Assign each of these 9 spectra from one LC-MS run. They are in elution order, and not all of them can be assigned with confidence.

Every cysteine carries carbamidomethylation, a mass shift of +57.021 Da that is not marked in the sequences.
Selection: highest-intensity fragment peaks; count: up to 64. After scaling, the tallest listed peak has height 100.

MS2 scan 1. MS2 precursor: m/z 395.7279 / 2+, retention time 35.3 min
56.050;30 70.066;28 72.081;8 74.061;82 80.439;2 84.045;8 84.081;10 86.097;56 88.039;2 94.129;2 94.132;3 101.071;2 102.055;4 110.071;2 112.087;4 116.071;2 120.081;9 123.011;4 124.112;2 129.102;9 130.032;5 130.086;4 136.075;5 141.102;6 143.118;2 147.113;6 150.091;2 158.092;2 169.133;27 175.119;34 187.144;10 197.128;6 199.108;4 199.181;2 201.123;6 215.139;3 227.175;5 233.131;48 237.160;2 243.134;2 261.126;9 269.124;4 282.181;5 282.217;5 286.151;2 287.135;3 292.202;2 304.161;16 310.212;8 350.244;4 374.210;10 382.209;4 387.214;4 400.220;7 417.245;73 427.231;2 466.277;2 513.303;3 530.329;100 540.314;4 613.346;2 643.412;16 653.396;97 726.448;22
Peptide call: IM(+15.99)LGVNK 0.70
Annotated peaks: immonium V (72.08), immonium K-17 (84.08), immonium L/I (86.10), y1-18 (129.10), y1-17 (130.09), y1 (147.11), b2-64 (197.13), a2 (233.13), b2 (261.13), b3-64 (310.21), b3 (374.21), precursor-17^2+ (387.21), y4-17 (400.22), y4 (417.25), y5-17 (513.30), y5 (530.33)

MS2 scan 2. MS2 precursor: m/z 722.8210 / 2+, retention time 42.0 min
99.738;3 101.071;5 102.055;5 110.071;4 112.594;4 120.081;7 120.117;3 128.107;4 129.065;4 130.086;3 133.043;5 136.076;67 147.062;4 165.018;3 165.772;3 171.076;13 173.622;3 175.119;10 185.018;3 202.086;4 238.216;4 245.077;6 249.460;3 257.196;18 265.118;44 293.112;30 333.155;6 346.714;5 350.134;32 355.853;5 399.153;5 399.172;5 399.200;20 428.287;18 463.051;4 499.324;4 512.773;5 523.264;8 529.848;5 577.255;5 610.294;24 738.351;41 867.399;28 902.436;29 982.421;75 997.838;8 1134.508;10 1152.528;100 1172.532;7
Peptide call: YEGLDEQSFNSR 0.99
PTMs: none; Theoretical neutral mass: 1443.6266 Da; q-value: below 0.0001; From protein: Putative nucleobindin (A0A3Q0KNY1); Taxon: Schistosoma mansoni
Annotated peaks: immonium Q (101.07), immonium E (102.06), immonium F (120.08), immonium Y (136.08), y1 (175.12), internal-DE (245.08), a2 (265.12), b2 (293.11), b3 (350.13), y4 (523.26), y5 (610.29), y6 (738.35), y7 (867.40), y8 (982.42), y10-18 (1134.51), y10 (1152.53)

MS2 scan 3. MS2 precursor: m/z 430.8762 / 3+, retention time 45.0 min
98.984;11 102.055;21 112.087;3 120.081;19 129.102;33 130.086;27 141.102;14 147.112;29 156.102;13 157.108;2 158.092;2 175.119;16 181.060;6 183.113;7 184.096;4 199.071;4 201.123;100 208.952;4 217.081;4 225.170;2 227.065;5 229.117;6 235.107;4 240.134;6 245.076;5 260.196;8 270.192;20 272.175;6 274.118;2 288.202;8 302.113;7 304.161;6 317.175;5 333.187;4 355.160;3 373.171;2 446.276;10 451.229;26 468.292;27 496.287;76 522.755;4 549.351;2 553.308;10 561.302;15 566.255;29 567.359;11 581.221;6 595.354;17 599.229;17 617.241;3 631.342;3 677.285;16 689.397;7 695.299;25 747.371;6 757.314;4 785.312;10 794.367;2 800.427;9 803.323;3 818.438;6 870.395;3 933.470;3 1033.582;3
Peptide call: DIEDEKDWIK 0.99
PTMs: none; Theoretical neutral mass: 1289.6139 Da; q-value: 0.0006; From protein: Spectrin beta chain (A0A3Q0KNV9); Taxon: Schistosoma mansoni
Annotated peaks: immonium E (102.06), y1-18 (129.10), y1-17 (130.09), y1 (147.11), a2 (201.12), b2 (229.12), y2 (260.20), internal-DEK-18 (355.16), internal-DEK (373.17), y3 (446.28), y8-18^2+ (522.76), y4 (561.30), y5 (689.40), y6-18 (800.43), y6 (818.44), y7 (933.47)
Apparently also in the isolation window: RLPEVEDFER (3+), giving y1 (175.12), b2 (270.19), y2 (304.16), y3 (451.23), b4 (496.29), y4 (566.26), b5 (595.35), y5 (695.30), y6 (794.37)

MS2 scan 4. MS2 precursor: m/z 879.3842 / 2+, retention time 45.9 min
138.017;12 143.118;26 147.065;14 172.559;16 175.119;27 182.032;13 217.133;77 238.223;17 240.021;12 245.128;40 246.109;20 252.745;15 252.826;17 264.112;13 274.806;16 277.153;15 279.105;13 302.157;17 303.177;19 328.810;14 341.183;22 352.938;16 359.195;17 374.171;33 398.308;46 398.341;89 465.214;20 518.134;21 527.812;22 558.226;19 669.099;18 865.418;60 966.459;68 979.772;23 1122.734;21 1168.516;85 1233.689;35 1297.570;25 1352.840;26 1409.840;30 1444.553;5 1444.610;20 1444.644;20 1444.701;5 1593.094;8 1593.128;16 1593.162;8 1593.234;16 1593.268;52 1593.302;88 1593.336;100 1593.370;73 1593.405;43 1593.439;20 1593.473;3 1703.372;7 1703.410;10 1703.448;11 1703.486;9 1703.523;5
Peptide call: SEPFESDTGSFAAEQR 0.90
PTMs: none; Theoretical neutral mass: 1756.7540 Da; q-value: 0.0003; From protein: Serine/arginine repetitive matrix protein 2 (G4VL13); Taxon: Schistosoma mansoni
Annotated peaks: y1 (175.12), y2 (303.18), y8 (865.42), y9 (966.46), y11 (1168.52), y12 (1297.57), y13 (1444.64)

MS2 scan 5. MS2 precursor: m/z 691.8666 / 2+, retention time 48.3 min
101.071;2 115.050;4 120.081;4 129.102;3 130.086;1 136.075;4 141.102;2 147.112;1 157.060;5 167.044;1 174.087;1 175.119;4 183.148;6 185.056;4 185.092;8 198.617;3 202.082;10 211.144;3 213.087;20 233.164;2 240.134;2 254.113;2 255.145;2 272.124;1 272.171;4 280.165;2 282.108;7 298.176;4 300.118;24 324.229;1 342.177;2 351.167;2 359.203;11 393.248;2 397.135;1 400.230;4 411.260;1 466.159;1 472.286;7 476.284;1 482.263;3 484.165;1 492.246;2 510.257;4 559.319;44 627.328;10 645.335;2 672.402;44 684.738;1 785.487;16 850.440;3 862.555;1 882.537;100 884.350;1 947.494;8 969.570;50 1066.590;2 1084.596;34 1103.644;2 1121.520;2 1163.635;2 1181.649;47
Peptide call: SNPDSPIISISPR 0.99
PTMs: none; Theoretical neutral mass: 1381.7201 Da; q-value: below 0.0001
Annotated peaks: a2 (174.09), y1 (175.12), internal-PI-28 (183.15), b2-17 (185.06), internal-SP (185.09), b2 (202.08), internal-PI (211.14), internal-PD (213.09), y2-17 (255.15), y2 (272.17), internal-SPI-18 (280.17), b3-17 (282.11), internal-SPI (298.18), internal-PDS (300.12), internal-PII (324.23), y3-17 (342.18), y3 (359.20), y7^2+ (393.25), b4-17 (397.14), internal-SPII (411.26), y4 (472.29), y9-18^2+ (476.28), b5-17 (484.17), internal-PDSPI (510.26), y5 (559.32), y6 (672.40), y7 (785.49), y8 (882.54), y9 (969.57), y10-18 (1066.59), y10 (1084.60), y11-18 (1163.64), y11 (1181.65)

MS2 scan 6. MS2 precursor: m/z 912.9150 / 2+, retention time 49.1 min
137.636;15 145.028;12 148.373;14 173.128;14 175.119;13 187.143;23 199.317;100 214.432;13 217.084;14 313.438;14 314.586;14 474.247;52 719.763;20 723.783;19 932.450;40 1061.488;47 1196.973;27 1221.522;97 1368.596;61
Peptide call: TINQFCETEVEPMAR 0.90
PTMs: only the fixed ones; Theoretical neutral mass: 1823.8182 Da; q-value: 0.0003; From protein: Ubiquitin thioesterase (A0A3Q0KJM6); Taxon: Schistosoma mansoni
Annotated peaks: y1 (175.12), a2 (187.14), y4 (474.25), y8 (932.45), y9 (1061.49), y10 (1221.52), y11 (1368.60)

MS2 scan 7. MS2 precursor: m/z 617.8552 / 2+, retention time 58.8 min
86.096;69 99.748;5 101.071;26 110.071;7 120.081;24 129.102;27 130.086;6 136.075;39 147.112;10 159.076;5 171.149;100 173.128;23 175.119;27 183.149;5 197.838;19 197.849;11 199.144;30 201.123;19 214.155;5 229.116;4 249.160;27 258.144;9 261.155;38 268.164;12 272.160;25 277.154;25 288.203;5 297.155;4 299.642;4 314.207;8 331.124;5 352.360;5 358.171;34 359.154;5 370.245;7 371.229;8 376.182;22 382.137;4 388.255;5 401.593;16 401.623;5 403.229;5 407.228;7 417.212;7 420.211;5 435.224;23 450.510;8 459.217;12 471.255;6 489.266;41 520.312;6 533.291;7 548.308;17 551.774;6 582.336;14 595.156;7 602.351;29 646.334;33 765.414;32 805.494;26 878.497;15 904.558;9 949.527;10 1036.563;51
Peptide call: VVSALYILDNK 0.99
PTMs: none; Theoretical neutral mass: 1233.6969 Da; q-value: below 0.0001; From protein: Putative clathrin coat assembly protein ap-1 (A0A3Q0KGX2); Taxon: Schistosoma mansoni
Annotated peaks: immonium L/I (86.10), y1-18 (129.10), y1-17 (130.09), immonium Y (136.08), y1 (147.11), internal-SA (159.08), a2 (171.15), b2 (199.14), internal-LD-28 (201.12), internal-LD (229.12), internal-LY-28 (249.16), internal-VSA (258.14), y2 (261.16), b3-18 (268.16), internal-SAL (272.16), internal-LY (277.15), y3-18 (358.17), y3-17 (359.15), internal-VSAL (371.23), y3 (376.18), internal-SALY (435.22), y4-18 (471.26), y4 (489.27), y5 (602.35), y6 (765.41), y7 (878.50), y8 (949.53), y9 (1036.56)

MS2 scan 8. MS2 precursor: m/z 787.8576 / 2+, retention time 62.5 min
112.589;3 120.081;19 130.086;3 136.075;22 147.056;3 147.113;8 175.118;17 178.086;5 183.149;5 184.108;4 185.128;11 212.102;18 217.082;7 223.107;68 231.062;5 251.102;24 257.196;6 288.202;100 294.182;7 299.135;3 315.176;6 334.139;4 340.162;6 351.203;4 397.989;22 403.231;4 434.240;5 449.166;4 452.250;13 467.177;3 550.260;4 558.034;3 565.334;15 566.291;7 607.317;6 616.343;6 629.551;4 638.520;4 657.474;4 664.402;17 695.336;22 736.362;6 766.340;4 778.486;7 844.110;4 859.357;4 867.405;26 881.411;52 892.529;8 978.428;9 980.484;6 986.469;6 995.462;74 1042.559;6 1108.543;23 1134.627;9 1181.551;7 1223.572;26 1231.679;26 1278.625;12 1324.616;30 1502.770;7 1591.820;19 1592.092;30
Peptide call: SYTDLNWEYDIR 0.99
PTMs: none; Theoretical neutral mass: 1573.7049 Da; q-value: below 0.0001
Annotated peaks: immonium Y (136.08), y1 (175.12), internal-TD (217.08), a2 (223.11), b2 (251.10), y2 (288.20), b3-18 (334.14), y3 (403.23), b4-18 (449.17), b4 (467.18), y4 (566.29), y5 (695.34), y6 (881.41), y7-17 (978.43), y7 (995.46), y8 (1108.54), y9 (1223.57), y10 (1324.62)

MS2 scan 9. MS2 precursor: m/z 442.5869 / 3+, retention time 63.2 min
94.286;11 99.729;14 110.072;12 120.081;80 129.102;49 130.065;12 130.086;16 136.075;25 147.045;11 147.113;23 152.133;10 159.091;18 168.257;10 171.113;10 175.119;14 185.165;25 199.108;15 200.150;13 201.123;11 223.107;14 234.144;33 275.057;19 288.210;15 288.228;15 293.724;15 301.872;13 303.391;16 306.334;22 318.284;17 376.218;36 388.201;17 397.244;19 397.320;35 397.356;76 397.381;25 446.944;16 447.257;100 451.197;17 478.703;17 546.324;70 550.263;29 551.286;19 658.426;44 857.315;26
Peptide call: VISYFAVVAAASK 0.90
PTMs: none; Theoretical neutral mass: 1324.7391 Da; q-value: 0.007
Annotated peaks: immonium F (120.08), y1-18 (129.10), y1-17 (130.09), immonium Y (136.08), y1 (147.11), a2 (185.17), y2 (234.14), y4 (376.22), y5 (447.26), y6 (546.32)

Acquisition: Sample from Schistosoma mansoni. Sample details: material: esophageal fragment of adult worm; time: adult, 45 days after mouse infection. Enzyme: trypsin. Measurements were performed with Q Exactive HF as the instrument.